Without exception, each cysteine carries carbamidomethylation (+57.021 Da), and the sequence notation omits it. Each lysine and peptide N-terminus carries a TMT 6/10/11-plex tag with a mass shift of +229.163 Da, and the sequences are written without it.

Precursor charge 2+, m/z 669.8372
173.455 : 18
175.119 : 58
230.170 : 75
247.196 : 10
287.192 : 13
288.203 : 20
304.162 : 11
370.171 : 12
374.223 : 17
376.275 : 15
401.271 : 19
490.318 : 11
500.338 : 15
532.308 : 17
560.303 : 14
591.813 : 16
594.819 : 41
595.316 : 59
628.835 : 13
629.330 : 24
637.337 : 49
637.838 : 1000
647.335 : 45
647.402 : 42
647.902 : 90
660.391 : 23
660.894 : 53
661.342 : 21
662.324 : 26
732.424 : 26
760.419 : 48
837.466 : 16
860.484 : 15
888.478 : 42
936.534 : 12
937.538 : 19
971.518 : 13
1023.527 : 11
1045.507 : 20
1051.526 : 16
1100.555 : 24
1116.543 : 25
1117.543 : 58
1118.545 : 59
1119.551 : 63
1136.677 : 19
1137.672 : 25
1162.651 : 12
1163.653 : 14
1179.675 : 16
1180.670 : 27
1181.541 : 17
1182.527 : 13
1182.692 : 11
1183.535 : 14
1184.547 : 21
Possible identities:
#1 GSWSIQM[Oxidation]ER, 90%
Modifications: oxidation on M7; Formula: C54[13C]4H92N15[15N]O18S; Theoretical neutral mass: 1337.6601 Da; Mass error: -0.2 ppm; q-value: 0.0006; Protein match: Radial spoke head protein 9 homolog (RSPH9, Q9H1X1); Residues: 224-232; Protein's organism: Homo sapiens; Order not shown by the fragments: none
Fragment ions: 175.119 = y1; 304.162 = y2; 287.192 = b1; 374.223 = b2; 560.303 = b3; 647.335 = b4; 760.419 = b5; 888.478 = b6; 629.330 = b4-H2O; 971.518 = b7-CH4SO; 1100.555 = b8-CH4SO; 532.308 = a3; 732.424 = a5; 860.484 = a6; 637.838 = parent-CH4SO++; 230.170 = intact tag

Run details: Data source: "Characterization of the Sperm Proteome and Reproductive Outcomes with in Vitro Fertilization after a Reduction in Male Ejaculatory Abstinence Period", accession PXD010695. Material from Homo sapiens was analysed. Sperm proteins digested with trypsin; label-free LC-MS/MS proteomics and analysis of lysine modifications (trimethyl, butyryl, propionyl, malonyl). The protein sample was treated with trypsin for digestion. Fragment spectra were generated by HCD and measured on Orbitrap Fusion.